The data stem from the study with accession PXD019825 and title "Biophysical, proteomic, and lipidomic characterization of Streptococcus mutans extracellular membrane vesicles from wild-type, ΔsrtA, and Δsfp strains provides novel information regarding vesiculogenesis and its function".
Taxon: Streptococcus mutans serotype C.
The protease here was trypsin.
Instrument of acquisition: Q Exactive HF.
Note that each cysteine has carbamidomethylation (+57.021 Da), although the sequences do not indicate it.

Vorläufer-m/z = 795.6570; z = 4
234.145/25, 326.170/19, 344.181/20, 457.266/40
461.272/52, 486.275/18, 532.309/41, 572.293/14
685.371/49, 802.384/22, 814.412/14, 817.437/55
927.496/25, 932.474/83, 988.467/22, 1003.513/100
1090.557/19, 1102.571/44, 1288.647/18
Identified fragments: 234.145 y2; 461.272 y5; 532.309 y6; 817.437 y9; 932.474 y10; 1003.513 y11; 1102.571 y12; 1288.647 y13; 344.181 b3; 457.266 b4; 685.371 b6; 927.496 b8; 1090.557 b9; 988.467 y20-NH3^2; 326.170 b3-H2O
Likeliest peptide: ITELLDIEYPIFQGGMAWVADGDLAGAVSK (fairly confident)
Formula: C145H223N33O45S | Monoisotopic mass: 3178.5897 Da | Precursor mass error: +2.9 ppm | Matched intensity: 90% | Bonds covered: 13 of 29 | Source protein: Probable nitronate monooxygenase (fabK, A0AAX1K2D7) | Protein positions: 5-34 | Order taken from the database: I1-E3, L5-D6, I7-E8, P10-A17, G22-L24, G26-V28, S29-K30